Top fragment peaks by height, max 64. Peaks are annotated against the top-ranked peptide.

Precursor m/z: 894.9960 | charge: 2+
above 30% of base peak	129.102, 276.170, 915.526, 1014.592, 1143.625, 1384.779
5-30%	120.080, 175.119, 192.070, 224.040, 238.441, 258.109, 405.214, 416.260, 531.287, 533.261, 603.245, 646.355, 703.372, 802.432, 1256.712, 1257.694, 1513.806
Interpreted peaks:
- 175.119: y1
- 416.260: y4
- 531.287: y5
- 703.372: y7
- 802.432: y8
- 915.526: y9
- 1014.592: y10
- 1143.625: y11
- 1256.712: y12
- 1384.779: y14
- 1513.806: y15
- 276.170: b2
- 405.214: b3
- 646.355: b6
- 258.109: internal EGA
- 120.080: Imm-F
Best match: FKEGAIEVLVATDVAAR [secure]
Mods: none | Precursor error: -0.4 ppm | Backbone bonds with an ion: 11 of 16 | Stretches of unproven order: F1-K2, G4-A5, A11-T12, V14-A16

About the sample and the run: Organism of origin: Bacillus subtilis subsp. subtilis str. 168. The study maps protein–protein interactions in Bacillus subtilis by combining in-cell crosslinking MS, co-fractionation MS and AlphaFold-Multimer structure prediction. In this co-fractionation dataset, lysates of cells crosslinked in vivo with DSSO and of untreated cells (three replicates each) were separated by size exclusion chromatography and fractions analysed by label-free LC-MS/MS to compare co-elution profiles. Experimental condition: strain: 168. Protein digestion was performed with trypsin. Instrument of acquisition: Q Exactive.